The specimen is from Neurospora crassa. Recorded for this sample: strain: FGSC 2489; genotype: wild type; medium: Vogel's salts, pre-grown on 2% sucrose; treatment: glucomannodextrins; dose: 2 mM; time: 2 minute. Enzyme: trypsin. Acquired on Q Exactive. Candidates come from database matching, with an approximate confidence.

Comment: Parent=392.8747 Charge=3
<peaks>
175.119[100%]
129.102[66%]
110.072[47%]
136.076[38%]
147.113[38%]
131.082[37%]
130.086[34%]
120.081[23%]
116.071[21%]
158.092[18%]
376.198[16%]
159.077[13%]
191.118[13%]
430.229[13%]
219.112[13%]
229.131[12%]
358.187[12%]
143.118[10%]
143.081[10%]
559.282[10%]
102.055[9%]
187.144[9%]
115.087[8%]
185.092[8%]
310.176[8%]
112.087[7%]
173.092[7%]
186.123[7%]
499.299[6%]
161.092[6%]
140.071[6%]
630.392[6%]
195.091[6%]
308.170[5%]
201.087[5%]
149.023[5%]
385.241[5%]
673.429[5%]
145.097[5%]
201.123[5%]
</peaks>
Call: SAETDGKDLIK
ID confidence: 70%
Observed mass: 1175.602 Da
Peak labels: {"immonium E": 102.055, "y1-H2O": 129.102, "y1-NH3": 130.086, "a2": 131.082, "y1": 147.113, "b2": 159.077, "y3 2+": 187.144, "y6": 673.429}